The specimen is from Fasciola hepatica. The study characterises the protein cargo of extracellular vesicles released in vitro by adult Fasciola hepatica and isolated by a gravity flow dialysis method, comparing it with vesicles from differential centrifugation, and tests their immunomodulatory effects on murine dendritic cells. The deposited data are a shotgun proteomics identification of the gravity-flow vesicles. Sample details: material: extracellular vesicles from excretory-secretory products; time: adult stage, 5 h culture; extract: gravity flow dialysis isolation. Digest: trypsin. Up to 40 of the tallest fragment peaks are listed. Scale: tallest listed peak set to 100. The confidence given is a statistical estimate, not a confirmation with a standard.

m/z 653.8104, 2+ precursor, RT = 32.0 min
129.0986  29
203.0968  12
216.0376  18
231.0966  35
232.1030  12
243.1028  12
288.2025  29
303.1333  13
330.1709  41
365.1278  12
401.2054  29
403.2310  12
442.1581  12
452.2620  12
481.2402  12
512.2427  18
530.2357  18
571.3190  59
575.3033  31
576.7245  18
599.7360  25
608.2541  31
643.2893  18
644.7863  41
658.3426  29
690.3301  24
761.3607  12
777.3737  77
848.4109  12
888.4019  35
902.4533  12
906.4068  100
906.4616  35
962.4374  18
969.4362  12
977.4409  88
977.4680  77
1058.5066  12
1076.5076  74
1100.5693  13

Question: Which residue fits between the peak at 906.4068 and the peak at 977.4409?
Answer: Observed 71.0341, residue mass 71.0371, matched to alanine (A).

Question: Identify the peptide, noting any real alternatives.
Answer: TEVAESDETAVR
Assignment confidence: confident

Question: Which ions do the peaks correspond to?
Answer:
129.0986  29 [?]
203.0968  12 [a2]
216.0376  18 [?]
231.0966  35 [b2]
232.1030  12 [?]
243.1028  12 [?]
288.2025  29 [?]
303.1333  13 [?]
330.1709  41 [b3]
365.1278  12 [?]
401.2054  29 [b4]
403.2310  12 [?]
442.1581  12 [?]
452.2620  12 [?]
481.2402  12 [?]
512.2427  18 [b5-H2O]
530.2357  18 [b5]
571.3190  59 [?]
575.3033  31 [y5]
576.7245  18 [?]
599.7360  25 [?]
608.2541  31 [?]
643.2893  18 [?]
644.7863  41 [p-H2O^2]
658.3426  29 [?]
690.3301  24 [y6]
761.3607  12 [?]
777.3737  77 [y7]
848.4109  12 [?]
888.4019  35 [y8-H2O]
902.4533  12 [?]
906.4068  100 [y8]
906.4616  35 [?]
962.4374  18 [?]
969.4362  12 [?]
977.4409  88 [y9]
977.4680  77 [?]
1058.5066  12 [y10-H2O]
1076.5076  74 [y10]
1100.5693  13 [?]

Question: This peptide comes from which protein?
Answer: 26S proteasome non-ATPase regulatory subunit 11 (D915_003863, A0A4E0S079), residues 19 to 30.

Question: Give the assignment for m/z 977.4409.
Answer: At m/z 977.4409: y9, corresponding to the last 9 residues (AESDETAVR), charge 1+.

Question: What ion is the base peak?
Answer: The ion observed at m/z 906.4068 is y8. It represents the last 8 residues (ESDETAVR), charge 1+.